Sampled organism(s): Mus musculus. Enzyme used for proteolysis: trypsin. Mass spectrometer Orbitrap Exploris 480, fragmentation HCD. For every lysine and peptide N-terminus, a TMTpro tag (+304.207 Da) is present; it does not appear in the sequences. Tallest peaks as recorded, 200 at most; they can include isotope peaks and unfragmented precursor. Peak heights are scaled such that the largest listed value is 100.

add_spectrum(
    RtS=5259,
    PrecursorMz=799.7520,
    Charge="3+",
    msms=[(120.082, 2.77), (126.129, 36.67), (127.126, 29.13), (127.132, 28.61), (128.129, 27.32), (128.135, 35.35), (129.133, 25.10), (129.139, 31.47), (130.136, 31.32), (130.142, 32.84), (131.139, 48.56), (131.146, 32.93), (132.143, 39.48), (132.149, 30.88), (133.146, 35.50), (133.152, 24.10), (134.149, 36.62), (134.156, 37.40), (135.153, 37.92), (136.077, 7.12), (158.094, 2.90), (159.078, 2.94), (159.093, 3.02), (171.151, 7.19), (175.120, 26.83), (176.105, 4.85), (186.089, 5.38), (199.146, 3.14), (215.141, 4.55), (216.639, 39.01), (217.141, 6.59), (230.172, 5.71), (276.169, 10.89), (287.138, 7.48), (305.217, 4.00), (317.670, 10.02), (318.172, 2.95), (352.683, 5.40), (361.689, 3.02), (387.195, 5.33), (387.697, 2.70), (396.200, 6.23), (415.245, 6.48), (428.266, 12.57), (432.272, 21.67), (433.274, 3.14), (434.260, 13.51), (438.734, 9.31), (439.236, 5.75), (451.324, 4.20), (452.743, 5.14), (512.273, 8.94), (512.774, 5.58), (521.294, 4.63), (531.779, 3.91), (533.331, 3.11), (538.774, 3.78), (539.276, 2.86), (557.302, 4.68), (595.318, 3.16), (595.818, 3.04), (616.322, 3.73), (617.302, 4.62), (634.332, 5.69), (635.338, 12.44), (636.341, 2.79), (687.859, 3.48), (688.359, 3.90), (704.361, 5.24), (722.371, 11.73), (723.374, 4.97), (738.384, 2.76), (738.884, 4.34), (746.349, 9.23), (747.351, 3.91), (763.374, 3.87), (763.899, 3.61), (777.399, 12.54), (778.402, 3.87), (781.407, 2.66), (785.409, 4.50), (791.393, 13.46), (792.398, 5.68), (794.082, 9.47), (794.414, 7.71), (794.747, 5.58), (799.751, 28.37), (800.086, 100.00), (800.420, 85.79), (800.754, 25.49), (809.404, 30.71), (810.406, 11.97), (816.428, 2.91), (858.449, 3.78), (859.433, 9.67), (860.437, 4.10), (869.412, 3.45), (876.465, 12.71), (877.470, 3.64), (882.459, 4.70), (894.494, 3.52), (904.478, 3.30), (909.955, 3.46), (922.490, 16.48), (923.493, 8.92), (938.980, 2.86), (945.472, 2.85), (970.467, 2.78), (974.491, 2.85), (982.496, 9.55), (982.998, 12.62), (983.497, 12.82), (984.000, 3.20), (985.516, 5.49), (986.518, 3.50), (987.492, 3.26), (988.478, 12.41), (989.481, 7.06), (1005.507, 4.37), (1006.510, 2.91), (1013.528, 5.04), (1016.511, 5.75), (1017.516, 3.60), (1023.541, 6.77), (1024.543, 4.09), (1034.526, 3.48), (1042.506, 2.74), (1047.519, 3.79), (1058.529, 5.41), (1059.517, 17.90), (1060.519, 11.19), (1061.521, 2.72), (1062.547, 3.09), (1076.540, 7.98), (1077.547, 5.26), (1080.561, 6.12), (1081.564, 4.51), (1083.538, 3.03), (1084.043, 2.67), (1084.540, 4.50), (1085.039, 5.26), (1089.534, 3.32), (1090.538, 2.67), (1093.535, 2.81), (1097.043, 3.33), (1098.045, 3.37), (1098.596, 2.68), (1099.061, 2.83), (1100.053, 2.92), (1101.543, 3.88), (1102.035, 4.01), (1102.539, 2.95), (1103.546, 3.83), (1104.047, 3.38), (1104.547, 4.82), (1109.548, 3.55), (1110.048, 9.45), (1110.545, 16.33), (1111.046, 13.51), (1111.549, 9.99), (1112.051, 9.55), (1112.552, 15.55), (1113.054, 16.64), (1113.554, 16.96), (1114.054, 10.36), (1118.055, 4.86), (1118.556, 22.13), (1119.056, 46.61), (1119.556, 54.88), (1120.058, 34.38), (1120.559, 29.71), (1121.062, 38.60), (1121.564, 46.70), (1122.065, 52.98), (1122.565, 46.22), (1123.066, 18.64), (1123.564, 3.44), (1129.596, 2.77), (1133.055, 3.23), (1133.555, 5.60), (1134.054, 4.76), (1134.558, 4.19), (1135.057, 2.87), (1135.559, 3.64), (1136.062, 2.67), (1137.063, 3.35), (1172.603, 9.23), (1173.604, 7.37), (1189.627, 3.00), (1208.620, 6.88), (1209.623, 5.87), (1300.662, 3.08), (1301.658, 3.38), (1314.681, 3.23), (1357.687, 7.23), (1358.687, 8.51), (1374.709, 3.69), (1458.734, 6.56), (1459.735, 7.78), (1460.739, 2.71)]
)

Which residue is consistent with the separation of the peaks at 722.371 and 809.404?
The gap equals 87.033 and corresponds to serine (S), which has a residue mass of 87.032.

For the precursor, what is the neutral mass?
Computed: 2396.234 Da. Method: (m/z − 1.00728) × 3.

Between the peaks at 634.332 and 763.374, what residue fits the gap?
Here the gap is 129.042, a match for glutamate (E) with its residue mass of 129.043.

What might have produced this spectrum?
ESNSSLTGQLAELESDRTR
Certainty: 99%

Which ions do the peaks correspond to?
reporter at 126.129 | reporter at 127.126 | reporter at 127.132 | reporter at 128.129 | reporter at 128.135 | reporter at 129.133 | reporter at 129.139 | reporter at 130.136 | reporter at 130.142 | reporter at 131.139 | reporter at 131.146 | reporter at 132.143 | reporter at 132.149 | reporter at 133.146 | reporter at 133.152 | reporter at 134.149 | reporter at 134.156 | reporter at 135.153 | y_1-NH3 at 158.094 | internal TG at 159.078 | y_1 at 175.120 | internal GQ at 186.089 | internal LT at 215.141 | y_3(2+) at 216.639 | y_3(2+)+i at 217.141 | y_2 at 276.169 | internal TGQ at 287.138 | tag ion at 305.217 | y_5(2+) at 317.670 | y_5(2+)+i at 318.172 | y_3-NH3 at 415.245 | y_3 at 432.272 | y_3+i at 433.274 | b_1 at 434.260 | y_7(2+) at 438.734 | y_7(2+)+i at 439.236 | b_2 at 521.294 | y_9(2+) at 538.774 | y_9(2+)+i at 539.276 | y_10(2+) at 595.318 | y_10(2+)+i at 595.818 | y_5-H2O at 616.322 | y_5-NH3 at 617.302 | y_5 at 634.332 | b_3 at 635.338 | b_3+i at 636.341 | y_12(2+) at 687.859 | y_12(2+)+i at 688.359 | b_4-H2O at 704.361 | b_4 at 722.371 | b_4+i at 723.374 | y_13(2+) at 738.384 | y_13(2+)+i at 738.884 | y_6-NH3 at 746.349 | y_6-NH3+i at 747.351 | y_6 at 763.374 | a_5 at 781.407 | b_5-H2O at 791.393 | b_5-H2O+i at 792.398 | parent-NH3(3+) at 794.082 | parent-NH3(3+)+i at 794.414 | parent-NH3(3+)+2i at 794.747 | parent(3+) at 799.751 | b_5 at 809.404 | b_5+i at 810.406 | y_7-H2O at 858.449 | y_7-NH3 at 859.433 | y_7-NH3+i at 860.437 | y_7 at 876.465 | y_7+i at 877.470 | a_6 at 894.494 | b_6-H2O at 904.478 | b_6 at 922.490 | b_6+i at 923.493 | y_17(2+) at 938.980 | y_18(2+) at 982.496 | y_18(2+)+i at 982.998 | y_18(2+)+2i at 983.497 | y_18(2+)+3i at 984.000 | y_8-H2O at 987.492 | y_8-NH3 at 988.478 | y_8-NH3+i at 989.481 | y_8 at 1005.507 | y_8+i at 1006.510 | b_7 at 1023.541 | b_7+i at 1024.543 | y_9-H2O at 1058.529 | y_9-NH3 at 1059.517 | y_9-NH3+i at 1060.519 | y_9-NH3+2i at 1061.521 | b_8-H2O at 1062.547 | y_9 at 1076.540 | y_9+i at 1077.547 | b_8 at 1080.561 | b_8+i at 1081.564 | b_18-NH3(2+) at 1103.546 | b_18-NH3(2+)+i at 1104.047 | b_18-NH3(2+)+2i at 1104.547 | y_10-NH3 at 1172.603 | y_10-NH3+i at 1173.604 | y_10 at 1189.627 | b_9 at 1208.620 | b_9+i at 1209.623 | y_11-NH3 at 1300.662 | y_11-NH3+i at 1301.658 | y_12-NH3 at 1357.687 | y_12-NH3+i at 1358.687 | y_12 at 1374.709 | y_13-NH3 at 1458.734 | y_13-NH3+i at 1459.735 | y_13-NH3+2i at 1460.739

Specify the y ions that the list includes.
y1, y2, y3, y5, y6, y7, y8, y9, y10, y12, y13, y17 and y18.